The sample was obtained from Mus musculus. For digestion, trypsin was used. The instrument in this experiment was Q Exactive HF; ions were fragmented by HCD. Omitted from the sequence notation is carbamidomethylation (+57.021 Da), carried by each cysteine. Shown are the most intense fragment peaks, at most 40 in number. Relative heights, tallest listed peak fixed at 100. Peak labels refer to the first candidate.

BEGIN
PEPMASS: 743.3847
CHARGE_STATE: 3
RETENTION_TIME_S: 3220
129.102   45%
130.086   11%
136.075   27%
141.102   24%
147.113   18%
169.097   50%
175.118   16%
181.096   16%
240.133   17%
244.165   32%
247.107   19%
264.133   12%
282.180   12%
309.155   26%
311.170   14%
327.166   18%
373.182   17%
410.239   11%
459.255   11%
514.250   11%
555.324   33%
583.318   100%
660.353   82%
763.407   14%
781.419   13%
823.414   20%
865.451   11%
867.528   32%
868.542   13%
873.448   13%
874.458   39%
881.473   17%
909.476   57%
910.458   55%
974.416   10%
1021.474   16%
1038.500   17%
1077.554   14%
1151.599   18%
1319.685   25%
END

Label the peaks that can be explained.
mz,ion
129.102,y1-H2O
130.086,y1-NH3
136.075,immonium Y
141.102,int. PA-CO
147.113,y1
169.097,int. PA
282.180,int. PAL
309.155,int. PTQ-H2O
327.166,int. PTQ
373.182,b3
410.239,int. QPAL
514.250,int. PSSLE
555.324,a5
583.318,b5
660.353,y6
763.407,b7-H2O
781.419,b7
823.414,y7
909.476,b8
910.458,y8
1021.474,y9-NH3
1038.500,y9
1077.554,b10
1151.599,y10
1319.685,y12

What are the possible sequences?
TRDPIPTQPALQSYPSSLEK (99%)

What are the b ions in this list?
b3, b5, b7, b8 and b10.

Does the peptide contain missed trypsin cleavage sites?
It contains 1, located after R2.

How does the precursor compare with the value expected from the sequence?
The mass error is -7.3 ppm, as the calculated m/z is 743.3901.